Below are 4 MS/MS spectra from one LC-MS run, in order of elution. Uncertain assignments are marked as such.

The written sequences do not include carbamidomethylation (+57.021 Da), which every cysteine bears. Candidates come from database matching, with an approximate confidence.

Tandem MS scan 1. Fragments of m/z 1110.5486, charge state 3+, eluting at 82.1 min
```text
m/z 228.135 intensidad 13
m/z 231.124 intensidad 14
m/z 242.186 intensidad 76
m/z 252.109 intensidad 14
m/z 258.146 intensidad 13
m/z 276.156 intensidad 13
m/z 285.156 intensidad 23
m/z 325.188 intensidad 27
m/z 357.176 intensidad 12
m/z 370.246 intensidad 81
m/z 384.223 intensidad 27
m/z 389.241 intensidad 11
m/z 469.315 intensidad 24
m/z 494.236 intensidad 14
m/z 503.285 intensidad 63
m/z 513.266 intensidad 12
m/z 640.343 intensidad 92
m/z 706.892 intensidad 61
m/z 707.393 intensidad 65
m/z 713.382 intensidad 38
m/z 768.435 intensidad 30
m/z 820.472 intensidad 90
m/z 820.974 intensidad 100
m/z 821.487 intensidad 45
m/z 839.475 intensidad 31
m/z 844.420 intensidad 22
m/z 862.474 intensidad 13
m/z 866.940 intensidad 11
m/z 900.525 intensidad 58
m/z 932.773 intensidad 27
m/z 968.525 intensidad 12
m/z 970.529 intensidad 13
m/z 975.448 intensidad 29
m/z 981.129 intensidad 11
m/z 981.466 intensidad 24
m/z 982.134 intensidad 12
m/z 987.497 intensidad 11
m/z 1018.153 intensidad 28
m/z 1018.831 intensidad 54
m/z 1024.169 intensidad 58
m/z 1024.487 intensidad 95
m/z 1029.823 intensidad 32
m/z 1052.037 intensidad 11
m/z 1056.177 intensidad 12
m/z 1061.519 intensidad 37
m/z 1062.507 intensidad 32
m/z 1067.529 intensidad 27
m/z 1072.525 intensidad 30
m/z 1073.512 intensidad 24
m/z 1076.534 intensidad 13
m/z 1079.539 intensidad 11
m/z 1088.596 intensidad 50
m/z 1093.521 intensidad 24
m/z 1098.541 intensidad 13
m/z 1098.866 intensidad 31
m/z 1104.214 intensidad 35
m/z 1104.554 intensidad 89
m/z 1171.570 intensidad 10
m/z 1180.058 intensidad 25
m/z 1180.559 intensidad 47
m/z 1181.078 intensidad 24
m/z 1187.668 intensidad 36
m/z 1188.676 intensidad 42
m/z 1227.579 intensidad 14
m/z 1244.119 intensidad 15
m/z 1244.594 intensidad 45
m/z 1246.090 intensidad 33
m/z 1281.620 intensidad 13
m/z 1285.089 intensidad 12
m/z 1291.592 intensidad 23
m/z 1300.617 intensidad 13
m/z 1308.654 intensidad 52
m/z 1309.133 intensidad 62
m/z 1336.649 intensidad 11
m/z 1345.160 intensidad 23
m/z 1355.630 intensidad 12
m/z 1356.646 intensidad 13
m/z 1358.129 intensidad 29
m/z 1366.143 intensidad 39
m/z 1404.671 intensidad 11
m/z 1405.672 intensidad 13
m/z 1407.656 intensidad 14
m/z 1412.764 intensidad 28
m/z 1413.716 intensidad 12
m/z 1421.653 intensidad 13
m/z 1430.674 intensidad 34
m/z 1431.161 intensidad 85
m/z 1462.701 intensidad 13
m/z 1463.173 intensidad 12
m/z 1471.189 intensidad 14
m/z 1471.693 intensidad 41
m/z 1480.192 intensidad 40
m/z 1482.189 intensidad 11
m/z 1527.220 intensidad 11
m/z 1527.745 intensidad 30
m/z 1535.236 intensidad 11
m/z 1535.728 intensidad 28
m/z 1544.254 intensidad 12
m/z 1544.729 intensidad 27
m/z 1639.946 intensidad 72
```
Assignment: LKQVEDEKNSFREQLEEEEEAKHNLEK with an M+1 precursor
Probability: 75%
Other contenders: LKQVEDEKNSFREQ[Deamidated]LEEEEEAKHNLEK, 5%; LKQVEDEKN[Deamidated]SFREQLEEEEEAKHNLEK, 5%
Protein's organism: Homo sapiens | Neutral mass: 3328.624 Da (M+1 peak)
Peaks accounted for for the leading candidate:
m/z 242.186: b2
m/z 258.146: y2-H2O
m/z 276.156: y2
m/z 357.176: internal QVE
m/z 370.246: b3
m/z 389.241: y3
m/z 469.315: b4
m/z 494.236: internal HNLE
m/z 503.285: y4
m/z 640.343: y5
m/z 713.382: b6
m/z 768.435: y6
m/z 839.475: y7
m/z 968.525: y8
m/z 970.529: b8
m/z 987.497: b16^2
m/z 1029.823: y25^3
m/z 1052.037: b17^2
m/z 1067.529: b9-NH3
m/z 1072.525: y26^3
m/z 1079.539: y17^2
m/z 1104.214: precursor-H2O^3
m/z 1104.554: precursor-NH3^3
m/z 1171.570: y19-NH3^2
m/z 1180.058: y19^2
m/z 1180.559: y19^2 M+1
m/z 1181.078: b19^2
m/z 1244.119: y20^2
m/z 1308.654: y21^2
m/z 1336.649: b22-NH3^2
m/z 1345.160: b22^2
m/z 1355.630: y11
m/z 1366.143: y22^2
m/z 1404.671: b23-H2O^2
m/z 1421.653: y23-H2O^2
m/z 1430.674: y23^2
m/z 1471.189: y24-H2O^2
m/z 1471.693: y24-NH3^2
m/z 1480.192: y24^2
m/z 1527.220: b25^2
m/z 1535.236: y25-H2O^2
m/z 1535.728: y25-NH3^2
m/z 1544.254: y25^2

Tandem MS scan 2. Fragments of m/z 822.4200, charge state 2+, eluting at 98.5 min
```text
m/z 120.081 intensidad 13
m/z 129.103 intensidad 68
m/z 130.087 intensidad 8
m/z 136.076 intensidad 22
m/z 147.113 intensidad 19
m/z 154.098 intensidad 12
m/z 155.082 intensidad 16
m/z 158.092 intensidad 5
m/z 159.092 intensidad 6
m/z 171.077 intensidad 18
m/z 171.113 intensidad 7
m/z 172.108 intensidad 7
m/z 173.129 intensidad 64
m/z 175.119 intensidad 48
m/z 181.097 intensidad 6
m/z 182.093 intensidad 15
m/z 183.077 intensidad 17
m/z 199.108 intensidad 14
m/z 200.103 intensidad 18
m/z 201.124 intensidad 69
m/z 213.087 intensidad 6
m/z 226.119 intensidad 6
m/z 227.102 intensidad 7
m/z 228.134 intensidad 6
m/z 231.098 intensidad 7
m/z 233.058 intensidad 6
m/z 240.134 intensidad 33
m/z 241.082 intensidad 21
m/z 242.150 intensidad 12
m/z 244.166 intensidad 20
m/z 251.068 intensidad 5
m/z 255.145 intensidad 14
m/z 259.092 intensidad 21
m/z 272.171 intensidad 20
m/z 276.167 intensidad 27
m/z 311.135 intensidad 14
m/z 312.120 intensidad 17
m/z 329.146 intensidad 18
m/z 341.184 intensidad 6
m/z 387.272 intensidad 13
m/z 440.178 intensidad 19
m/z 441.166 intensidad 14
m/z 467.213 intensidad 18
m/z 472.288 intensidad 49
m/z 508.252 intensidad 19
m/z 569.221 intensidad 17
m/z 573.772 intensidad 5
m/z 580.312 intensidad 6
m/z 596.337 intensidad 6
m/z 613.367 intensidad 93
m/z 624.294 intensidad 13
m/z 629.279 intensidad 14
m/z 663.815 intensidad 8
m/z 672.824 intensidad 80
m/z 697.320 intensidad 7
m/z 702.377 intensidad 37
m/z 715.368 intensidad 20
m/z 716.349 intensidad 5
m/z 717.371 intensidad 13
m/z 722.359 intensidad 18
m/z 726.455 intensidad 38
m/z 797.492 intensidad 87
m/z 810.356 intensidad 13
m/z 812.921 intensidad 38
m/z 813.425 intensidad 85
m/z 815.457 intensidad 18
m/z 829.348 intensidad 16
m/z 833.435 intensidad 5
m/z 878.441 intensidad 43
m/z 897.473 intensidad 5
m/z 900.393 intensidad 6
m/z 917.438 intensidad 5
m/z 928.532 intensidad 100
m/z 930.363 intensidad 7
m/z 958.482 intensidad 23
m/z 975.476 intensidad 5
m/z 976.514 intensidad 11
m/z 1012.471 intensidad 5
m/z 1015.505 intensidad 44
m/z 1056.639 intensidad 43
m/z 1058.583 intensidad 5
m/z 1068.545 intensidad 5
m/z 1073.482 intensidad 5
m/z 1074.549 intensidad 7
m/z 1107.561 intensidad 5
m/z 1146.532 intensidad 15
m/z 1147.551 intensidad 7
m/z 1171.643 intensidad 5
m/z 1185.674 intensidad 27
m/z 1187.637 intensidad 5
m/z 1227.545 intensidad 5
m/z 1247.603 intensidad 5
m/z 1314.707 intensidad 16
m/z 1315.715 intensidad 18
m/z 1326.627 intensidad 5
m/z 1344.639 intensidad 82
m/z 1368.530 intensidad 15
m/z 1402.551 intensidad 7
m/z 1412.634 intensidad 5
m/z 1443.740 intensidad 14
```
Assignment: QAEEEKMALPELVR with an M+1 precursor
Probability: 90%
Molecular formula: C70H119N19O24S | Bonds covered: 10 of 13 | Protein's organism: Homo sapiens | Neutral mass: 1642.825 Da (M+1 peak) | Residues whose order the peaks leave open: Q1-A2, P10-E11, L12-V13
Peaks accounted for:
m/z 158.092: y1-NH3
m/z 172.108: a2
m/z 175.119: y1
m/z 182.093: b2-H2O
m/z 183.077: b2-NH3
m/z 200.103: b2
m/z 311.135: b3-H2O
m/z 312.120: b3-NH3
m/z 329.146: b3
m/z 387.272: y3
m/z 440.178: b4-H2O
m/z 441.166: b4-NH3
m/z 569.221: b5-H2O
m/z 596.337: y5-NH3
m/z 613.367: y5
m/z 697.320: b6-H2O
m/z 726.455: y6
m/z 797.492: y7
m/z 812.921: precursor-H2O^2
m/z 813.425: precursor-NH3^2
m/z 829.348: b7-NH3
m/z 900.393: b8-NH3
m/z 928.532: y8
m/z 1012.471: b9-H2O
m/z 1056.639: y9
m/z 1185.674: y10
m/z 1314.707: y11
m/z 1315.715: y11 M+1
m/z 1443.740: y12

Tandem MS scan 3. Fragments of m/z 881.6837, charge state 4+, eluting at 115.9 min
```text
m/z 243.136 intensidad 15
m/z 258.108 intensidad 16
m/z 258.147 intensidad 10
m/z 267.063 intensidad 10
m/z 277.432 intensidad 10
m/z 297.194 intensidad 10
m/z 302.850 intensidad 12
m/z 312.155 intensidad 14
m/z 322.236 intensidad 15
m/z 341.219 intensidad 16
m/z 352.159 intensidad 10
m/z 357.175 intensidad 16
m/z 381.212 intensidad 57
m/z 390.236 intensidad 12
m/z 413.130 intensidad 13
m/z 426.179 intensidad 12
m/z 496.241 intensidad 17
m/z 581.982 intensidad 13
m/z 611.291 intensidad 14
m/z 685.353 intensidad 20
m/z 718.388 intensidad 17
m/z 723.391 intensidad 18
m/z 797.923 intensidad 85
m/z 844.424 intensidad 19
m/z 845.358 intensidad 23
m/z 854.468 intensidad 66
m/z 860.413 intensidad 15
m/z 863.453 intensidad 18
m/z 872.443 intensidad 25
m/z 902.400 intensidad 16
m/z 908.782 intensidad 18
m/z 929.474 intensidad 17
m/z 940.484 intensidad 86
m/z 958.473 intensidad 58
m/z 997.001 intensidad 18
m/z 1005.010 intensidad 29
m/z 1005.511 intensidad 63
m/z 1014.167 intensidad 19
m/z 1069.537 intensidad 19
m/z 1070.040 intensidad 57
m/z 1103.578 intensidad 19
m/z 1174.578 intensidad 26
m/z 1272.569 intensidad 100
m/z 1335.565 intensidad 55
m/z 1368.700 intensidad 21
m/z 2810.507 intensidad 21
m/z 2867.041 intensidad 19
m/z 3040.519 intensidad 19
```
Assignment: LLEQWEKDDDIEEGDLPEHKRPSAPVDFSK with an M+1 precursor
Probability: 90%
Molecular formula: C155H236N40O54 | Bonds covered: 10 of 29 | Protein's organism: Homo sapiens | Neutral mass: 3522.706 Da (M+1 peak) | Residues whose order the peaks leave open: L1-E6, K7-D10, G14-D15, P17-K20, R21-V26, F28-K30
Peaks accounted for:
m/z 243.136: internal LE
m/z 258.108: internal EQ
m/z 258.147: internal EK
m/z 312.155: internal PVD
m/z 381.212: y3
m/z 496.241: y4
m/z 797.923: y14^2
m/z 854.468: y15^2
m/z 908.782: y24^3
m/z 929.474: y9-H2O
m/z 940.484: y17^2
m/z 1005.010: y18^2
m/z 1005.511: y18^2 M+1
m/z 1069.537: y19^2
m/z 1070.040: y19^2 M+1
m/z 1103.578: y10
m/z 1174.578: y21-H2O^2
m/z 1272.569: b10

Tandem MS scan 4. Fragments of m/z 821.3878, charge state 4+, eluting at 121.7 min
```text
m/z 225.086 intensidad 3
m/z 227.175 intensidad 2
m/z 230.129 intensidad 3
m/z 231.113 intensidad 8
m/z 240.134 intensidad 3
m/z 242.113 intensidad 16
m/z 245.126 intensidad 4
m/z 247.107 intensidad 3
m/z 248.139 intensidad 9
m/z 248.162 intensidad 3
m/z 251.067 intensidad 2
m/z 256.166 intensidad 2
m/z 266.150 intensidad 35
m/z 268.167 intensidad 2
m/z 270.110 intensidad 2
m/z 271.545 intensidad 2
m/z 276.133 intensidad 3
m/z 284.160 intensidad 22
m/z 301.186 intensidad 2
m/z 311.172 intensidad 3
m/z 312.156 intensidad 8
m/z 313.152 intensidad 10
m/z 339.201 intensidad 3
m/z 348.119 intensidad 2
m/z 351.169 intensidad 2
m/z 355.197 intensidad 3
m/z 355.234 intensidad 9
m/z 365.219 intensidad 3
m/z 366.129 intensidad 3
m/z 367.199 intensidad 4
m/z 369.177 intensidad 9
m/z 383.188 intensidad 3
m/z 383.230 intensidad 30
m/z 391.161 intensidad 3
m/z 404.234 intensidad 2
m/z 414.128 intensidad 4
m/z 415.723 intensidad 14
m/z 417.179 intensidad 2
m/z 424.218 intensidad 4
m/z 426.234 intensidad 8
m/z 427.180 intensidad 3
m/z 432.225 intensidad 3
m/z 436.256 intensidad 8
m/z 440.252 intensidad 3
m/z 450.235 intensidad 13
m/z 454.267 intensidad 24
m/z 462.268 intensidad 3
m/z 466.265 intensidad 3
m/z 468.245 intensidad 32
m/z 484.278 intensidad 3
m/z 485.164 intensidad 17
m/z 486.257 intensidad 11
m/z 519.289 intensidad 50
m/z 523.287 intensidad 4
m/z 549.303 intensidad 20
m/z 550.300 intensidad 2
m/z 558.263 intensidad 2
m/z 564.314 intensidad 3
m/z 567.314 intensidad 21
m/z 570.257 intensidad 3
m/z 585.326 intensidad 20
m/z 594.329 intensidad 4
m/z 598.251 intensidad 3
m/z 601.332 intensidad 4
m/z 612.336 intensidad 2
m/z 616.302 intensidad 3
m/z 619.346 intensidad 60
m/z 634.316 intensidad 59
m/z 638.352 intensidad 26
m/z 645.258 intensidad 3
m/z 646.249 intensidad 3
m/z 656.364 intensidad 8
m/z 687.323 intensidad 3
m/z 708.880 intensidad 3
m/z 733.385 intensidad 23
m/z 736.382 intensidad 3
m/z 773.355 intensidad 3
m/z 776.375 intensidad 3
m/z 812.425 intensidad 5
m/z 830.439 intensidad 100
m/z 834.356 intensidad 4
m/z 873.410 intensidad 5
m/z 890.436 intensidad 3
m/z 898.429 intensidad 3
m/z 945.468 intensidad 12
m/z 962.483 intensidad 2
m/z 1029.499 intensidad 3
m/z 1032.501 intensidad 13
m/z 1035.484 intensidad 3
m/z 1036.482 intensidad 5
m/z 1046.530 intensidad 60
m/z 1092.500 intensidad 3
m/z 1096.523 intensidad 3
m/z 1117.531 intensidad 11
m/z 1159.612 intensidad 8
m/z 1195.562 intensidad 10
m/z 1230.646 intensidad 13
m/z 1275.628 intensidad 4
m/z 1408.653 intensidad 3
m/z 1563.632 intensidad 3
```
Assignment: QFSANDKVYTVEKADNFEYSDPVDGSISR with an M+1 precursor
Probability: 85%
Other contenders: other, 15%
Molecular formula: C143H213N37O52 | Bonds covered: 11 of 28 | Protein's organism: Homo sapiens | Neutral mass: 3281.522 Da (M+1 peak) | Residues whose order the peaks leave open: Q1-F2, S3-V8, Y9-E18, S26-S28
Peaks accounted for:
m/z 245.126: y2-NH3
m/z 248.139: a2
m/z 276.133: b2
m/z 312.156: internal DPV
m/z 348.119: internal YSD-H2O
m/z 366.129: internal YSD
m/z 367.199: y7^2
m/z 369.177: internal PVDG
m/z 391.161: internal NFE
m/z 415.723: y8^2
m/z 417.179: b4-NH3
m/z 427.180: internal DPVD
m/z 462.268: y4
m/z 519.289: y5
m/z 616.302: y6-H2O
m/z 634.316: y6
m/z 645.258: b6-H2O
m/z 646.249: b6-NH3
m/z 733.385: y7
m/z 773.355: b7-H2O
m/z 812.425: y8-H2O
m/z 830.439: y8
m/z 873.410: b8-NH3
m/z 890.436: b8
m/z 945.468: y9
m/z 1032.501: y10
m/z 1035.484: b9-H2O
m/z 1036.482: b28^3
m/z 1195.562: y11

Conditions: The sample was prepared from Homo sapiens. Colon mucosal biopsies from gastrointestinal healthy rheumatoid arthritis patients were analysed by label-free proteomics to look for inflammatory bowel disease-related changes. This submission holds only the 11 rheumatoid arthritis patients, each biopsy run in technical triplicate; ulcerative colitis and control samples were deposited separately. The sample: material: colon mucosa biopsy; clinical group: rheumatoid arthritis, gastrointestinal healthy; method: label-free LC-MS/MS, Q Exactive Plus, positive DDA. Protease for the digest: trypsin. The experiment used HCD for fragmentation.